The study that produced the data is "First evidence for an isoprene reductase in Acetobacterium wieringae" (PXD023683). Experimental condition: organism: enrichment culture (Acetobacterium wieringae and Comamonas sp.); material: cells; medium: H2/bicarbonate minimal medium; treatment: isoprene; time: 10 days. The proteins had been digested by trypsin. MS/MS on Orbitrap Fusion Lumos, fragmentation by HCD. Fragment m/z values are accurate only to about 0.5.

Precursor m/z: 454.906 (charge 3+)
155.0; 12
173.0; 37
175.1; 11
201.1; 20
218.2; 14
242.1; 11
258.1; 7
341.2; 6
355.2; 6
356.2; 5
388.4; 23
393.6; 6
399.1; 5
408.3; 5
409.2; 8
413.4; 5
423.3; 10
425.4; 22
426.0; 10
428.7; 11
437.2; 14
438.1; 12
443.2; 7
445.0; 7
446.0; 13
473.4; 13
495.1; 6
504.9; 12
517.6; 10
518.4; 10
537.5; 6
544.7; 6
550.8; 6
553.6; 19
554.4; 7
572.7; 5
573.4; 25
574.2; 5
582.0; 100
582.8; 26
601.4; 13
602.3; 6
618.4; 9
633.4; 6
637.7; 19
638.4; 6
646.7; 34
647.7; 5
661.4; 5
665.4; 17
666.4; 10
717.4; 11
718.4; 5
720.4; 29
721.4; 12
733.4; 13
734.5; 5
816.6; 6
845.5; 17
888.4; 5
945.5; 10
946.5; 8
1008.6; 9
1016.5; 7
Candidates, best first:
#1 AEGPYKVRDEAK 99%
Chemical formula: C59H95N17O20
Matched intensity: 46%
Neutral mass: 1361.696 Da
Residues whose order the peaks leave open: R8-D9, A11-K12
Labelled peaks:
m/z 173.0: a2
m/z 201.1: b2
m/z 218.2: y2
m/z 258.1: b3
m/z 355.2: b4
m/z 388.4: y10³⁺
m/z 423.3: y7²⁺
m/z 504.9: y8²⁺
m/z 518.4: b5
m/z 553.6: y9²⁺
m/z 582.0: y10²⁺
m/z 601.4: y5-NH3
m/z 602.3: y5-NH3+i
m/z 618.4: y5
m/z 646.7: y11²⁺
m/z 717.4: y6
m/z 718.4: y6+i
m/z 845.5: y7
m/z 1008.6: y8
m/z 1016.5: b9